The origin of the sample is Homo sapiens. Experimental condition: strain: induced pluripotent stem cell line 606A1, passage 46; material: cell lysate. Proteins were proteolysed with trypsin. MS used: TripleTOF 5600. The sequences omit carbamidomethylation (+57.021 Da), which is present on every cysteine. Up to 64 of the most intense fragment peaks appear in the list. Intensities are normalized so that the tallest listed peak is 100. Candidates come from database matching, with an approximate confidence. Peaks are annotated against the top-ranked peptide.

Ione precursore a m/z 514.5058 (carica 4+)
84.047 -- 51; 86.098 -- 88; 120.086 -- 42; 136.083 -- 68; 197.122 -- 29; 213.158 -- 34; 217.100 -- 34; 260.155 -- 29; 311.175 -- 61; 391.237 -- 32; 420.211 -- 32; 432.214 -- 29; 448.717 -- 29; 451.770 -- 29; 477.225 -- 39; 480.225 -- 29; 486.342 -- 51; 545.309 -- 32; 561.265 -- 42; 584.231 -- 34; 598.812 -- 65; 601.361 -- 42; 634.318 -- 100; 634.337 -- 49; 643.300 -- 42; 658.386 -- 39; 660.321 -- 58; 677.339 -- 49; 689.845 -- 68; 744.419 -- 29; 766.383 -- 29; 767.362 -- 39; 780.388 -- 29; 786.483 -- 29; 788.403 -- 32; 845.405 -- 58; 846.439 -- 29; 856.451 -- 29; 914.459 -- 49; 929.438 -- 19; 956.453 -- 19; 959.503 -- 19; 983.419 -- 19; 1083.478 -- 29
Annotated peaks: 634.318 b11^2+, 86.098 immonium L/I, 689.845 y12-NH3^2+, 598.812 y10^2+, 311.175 b3, 660.321 b5, 845.405 y7, 634.337 y11^2+, 561.265 y4, 643.300 b5-NH3, 788.403 y6, 432.214 y3, 480.225 b4-NH3
Best candidate: NPVWYQALTHGLNEEQR
Confidence: high
Modified residues: none
Formula: C91H135N27O28
Calculated mass: 2053.9970 Da
Error: -1.4 ppm
Share of listed intensity explained: 40%
Bond coverage: 8 of 16
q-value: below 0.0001
From protein: Importin-7 (IPO7, O95373)
Residues: 973-989
Measured neutral mass: 2053.994 Da
Residues the ladder does not order: N1-V3, W4-Y5, L8-H10, L12-N13, E15-R17